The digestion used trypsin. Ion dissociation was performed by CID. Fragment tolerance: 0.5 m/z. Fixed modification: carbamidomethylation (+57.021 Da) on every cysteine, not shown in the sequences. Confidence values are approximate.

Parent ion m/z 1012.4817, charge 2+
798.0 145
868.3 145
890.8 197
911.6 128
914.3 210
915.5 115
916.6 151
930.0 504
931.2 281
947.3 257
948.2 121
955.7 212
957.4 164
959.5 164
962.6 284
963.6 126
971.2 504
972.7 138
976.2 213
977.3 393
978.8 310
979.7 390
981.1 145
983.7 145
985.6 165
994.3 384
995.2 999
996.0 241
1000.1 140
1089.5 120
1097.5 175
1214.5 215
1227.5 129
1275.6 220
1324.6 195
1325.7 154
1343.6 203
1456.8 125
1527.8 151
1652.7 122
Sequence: NVLAVALETDYSYDHADK, probability 90%
Modified residues: none | Theoretical neutral mass: 2022.9535 Da | Matched intensity: 11% | Bond coverage: 6 of 17 | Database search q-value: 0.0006 | Neutral mass: 2022.949 Da | Stretches of unproven order: V2-V5, D10-K18
Peak identities:
y10+	1214.5
y11+	1343.6
y12+	1456.8
y13+	1527.8
y17++	955.7
b9+	911.6